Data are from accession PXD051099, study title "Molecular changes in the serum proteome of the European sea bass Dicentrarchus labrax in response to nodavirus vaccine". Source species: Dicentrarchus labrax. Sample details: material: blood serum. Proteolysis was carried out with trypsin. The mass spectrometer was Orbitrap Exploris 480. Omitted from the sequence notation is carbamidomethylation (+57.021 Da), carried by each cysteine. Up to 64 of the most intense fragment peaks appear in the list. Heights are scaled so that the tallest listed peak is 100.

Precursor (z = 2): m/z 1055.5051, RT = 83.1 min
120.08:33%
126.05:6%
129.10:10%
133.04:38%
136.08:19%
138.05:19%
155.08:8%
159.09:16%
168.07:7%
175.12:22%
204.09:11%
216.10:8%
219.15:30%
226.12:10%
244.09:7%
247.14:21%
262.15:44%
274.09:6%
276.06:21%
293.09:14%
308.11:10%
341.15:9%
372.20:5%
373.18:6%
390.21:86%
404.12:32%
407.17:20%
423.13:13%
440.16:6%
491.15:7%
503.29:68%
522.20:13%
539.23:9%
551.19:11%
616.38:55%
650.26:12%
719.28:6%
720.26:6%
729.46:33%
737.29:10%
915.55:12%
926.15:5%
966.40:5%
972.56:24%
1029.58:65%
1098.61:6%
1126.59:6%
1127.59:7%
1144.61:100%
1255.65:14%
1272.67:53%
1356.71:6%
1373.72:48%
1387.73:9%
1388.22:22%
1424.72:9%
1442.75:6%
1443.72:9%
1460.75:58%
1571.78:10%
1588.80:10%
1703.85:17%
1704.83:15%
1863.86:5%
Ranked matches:
  VFCDQSTQN[+0.9840]GGWLLIQSR (prob. 0.99)
Monoisotopic mass: 2108.9949 Da
Matched intensity: 82%
Bond coverage: 16 of 17
Species: Dicentrarchus labrax
Precursor neutral mass: 2108.996 Da
Stretches of unproven order: V1-F2
Marked peaks: {"1144.61": "y10", "390.21": "y3", "503.29": "y4", "1029.58": "y9", "1460.75": "y13", "616.38": "y5", "1272.67": "y11", "1373.72": "y12", "262.15": "y2", "133.04": "Imm-C(cam)", "729.46": "y6", "120.08": "Imm-F", "404.12": "CDQ internal", "219.15": "a2", "972.56": "y8", "175.12": "y1", "276.06": "CD internal", "247.14": "b2", "407.17": "b3", "159.09": "Imm-W", "1255.65": "y11-NH3", "423.13": "FCD internal", "522.20": "b4", "650.26": "b5", "915.55": "y7", "551.19": "FCDQ internal", "308.11": "FC internal", "1588.80": "y14", "737.29": "b6", "1571.78": "y14-NH3", "1443.72": "y13-NH3", "216.10": "QS internal", "1127.59": "y10-NH3", "491.15": "CDQS internal", "244.09": "DQ internal", "373.18": "y3-NH3", "719.28": "b6-H2O", "720.26": "b6-NH3", "1126.59": "y10-H2O", "372.20": "y3-H2O", "966.40": "b8", "1863.86": "y16"}